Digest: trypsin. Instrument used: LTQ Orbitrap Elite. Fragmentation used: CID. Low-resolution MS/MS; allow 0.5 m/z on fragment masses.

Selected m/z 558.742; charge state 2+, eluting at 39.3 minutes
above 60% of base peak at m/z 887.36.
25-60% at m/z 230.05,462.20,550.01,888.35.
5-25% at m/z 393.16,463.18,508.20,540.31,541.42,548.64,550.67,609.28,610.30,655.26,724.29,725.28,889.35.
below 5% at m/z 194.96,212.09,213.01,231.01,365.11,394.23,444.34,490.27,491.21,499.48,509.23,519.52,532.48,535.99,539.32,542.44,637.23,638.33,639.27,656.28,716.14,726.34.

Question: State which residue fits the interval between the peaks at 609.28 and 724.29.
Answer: For a gap of 115.01, the match is aspartate (D), with residue mass 115.03.

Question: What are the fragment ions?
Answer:
212.09 b2-H2O
230.05 b2
393.16 b3
394.23 b3 13C
462.20 y4
463.18 y4 13C
490.27 b4-H2O
508.20 b4
509.23 b4 13C
550.01 prec-H2O++
609.28 y5
610.30 y5 13C
637.23 b5-H2O
655.26 b5
656.28 b5 13C
724.29 y6
725.28 y6 13C
887.36 y7
888.35 y7 13C

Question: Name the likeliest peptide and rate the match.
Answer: TQYDFPSCR, 0.99

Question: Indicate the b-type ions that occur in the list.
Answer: b2, b3, b4 and b5.

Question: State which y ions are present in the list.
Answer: y4, y5, y6 and y7.